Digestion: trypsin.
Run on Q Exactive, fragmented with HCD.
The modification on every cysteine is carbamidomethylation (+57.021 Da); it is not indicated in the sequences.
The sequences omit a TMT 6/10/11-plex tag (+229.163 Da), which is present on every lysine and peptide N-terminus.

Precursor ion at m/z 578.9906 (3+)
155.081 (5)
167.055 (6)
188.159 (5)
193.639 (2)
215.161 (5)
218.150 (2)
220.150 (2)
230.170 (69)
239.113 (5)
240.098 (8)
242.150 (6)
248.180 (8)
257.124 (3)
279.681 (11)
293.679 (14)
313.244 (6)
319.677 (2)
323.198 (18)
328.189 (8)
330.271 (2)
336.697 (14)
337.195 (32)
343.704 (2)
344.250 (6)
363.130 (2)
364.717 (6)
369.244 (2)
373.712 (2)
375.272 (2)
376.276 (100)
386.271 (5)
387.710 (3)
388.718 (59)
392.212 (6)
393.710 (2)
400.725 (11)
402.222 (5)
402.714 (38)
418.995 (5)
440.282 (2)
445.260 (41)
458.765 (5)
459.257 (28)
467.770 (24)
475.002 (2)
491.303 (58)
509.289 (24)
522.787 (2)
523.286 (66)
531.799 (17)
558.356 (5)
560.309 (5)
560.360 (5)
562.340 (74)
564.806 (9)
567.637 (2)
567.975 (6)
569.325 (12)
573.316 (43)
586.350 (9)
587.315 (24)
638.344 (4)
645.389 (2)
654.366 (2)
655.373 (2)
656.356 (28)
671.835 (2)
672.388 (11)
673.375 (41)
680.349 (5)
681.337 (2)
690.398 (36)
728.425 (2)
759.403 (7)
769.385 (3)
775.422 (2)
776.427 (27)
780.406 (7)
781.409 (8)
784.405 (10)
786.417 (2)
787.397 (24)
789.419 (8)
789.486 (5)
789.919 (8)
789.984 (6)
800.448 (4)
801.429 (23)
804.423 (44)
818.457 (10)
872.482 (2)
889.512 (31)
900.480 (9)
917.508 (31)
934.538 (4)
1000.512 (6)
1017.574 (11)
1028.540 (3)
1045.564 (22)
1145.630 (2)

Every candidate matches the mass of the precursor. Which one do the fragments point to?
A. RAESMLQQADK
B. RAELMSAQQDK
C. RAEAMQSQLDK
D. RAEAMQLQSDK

A fits best. Count of matched b and y ions: 19 for A, 10 for B, 7 for C and 7 for D.

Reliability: 99%
Peaks accounted for: y_1 = 376.276; y_2 = 491.303; y_3 = 562.340; y_4 = 690.398; y_5 = 818.457; y_7++ = 531.799; b_1 = 386.271; b_1++ = 193.639; b_3 = 586.350; b_3++ = 293.679; b_4++ = 337.195; b_5 = 804.423; b_5++ = 402.714; b_6 = 917.508; b_6++ = 459.257; b_7 = 1045.564; b_7++ = 523.286; b_8++ = 587.315; b_10++ = 680.349; y_4-H2O = 672.388; y_4-H2O++ = 336.697; y_5-H2O = 800.448; y_5-NH3 = 801.429; y_5-H2O++ = 400.725; y_7-H2O++ = 522.787; b_2-NH3 = 440.282; b_2-H2O++ = 220.150; b_3-NH3 = 569.325; b_4-H2O = 655.373; b_4-NH3 = 656.356; b_4-H2O++ = 328.189; b_5-H2O = 786.417; b_5-NH3 = 787.397; b_5-H2O++ = 393.710; b_6-NH3 = 900.480; b_7-NH3 = 1028.540; b_10-NH3++ = 671.835; a_3 = 558.356; a_5 = 776.427; a_6 = 889.512; a_7 = 1017.574; p-NH3+++ = 573.316; internal LQ = 242.150; internal QQ = 257.124; whole tag = 230.170